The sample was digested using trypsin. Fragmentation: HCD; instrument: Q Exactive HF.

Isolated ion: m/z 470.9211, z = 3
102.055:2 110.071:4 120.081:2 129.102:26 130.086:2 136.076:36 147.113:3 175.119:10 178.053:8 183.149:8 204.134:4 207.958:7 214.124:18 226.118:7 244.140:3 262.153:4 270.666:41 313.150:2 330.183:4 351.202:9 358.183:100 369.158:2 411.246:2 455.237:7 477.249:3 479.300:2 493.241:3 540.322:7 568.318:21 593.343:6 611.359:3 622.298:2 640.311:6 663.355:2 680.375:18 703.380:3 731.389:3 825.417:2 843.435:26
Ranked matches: {"SRNPIYSNKFGK": "99%"}
Formula: C63H99N19O18
Calculated monoisotopic mass: 1409.7415 Da
Share of listed intensity explained: 70%
Bonds covered: 10 of 11
What each peak is: 120.081 (imm. F) | 129.102 (y1-H2O+) | 130.086 (y1-NH3+) | 136.076 (imm. Y) | 147.113 (y1+) | 204.134 (y2+) | 244.140 (b2+) | 330.183 (a3+) | 351.202 (y3+) | 358.183 (b3+) | 455.237 (b4+) | 477.249 (int SNKF) | 479.300 (y4+) | 493.241 (int YSNK) | 540.322 (a5+) | 568.318 (b5+) | 593.343 (y5+) | 663.355 (y6-NH3+) | 680.375 (y6+) | 703.380 (int PIYSNK) | 731.389 (b6+) | 825.417 (y7-H2O+) | 843.435 (y7+)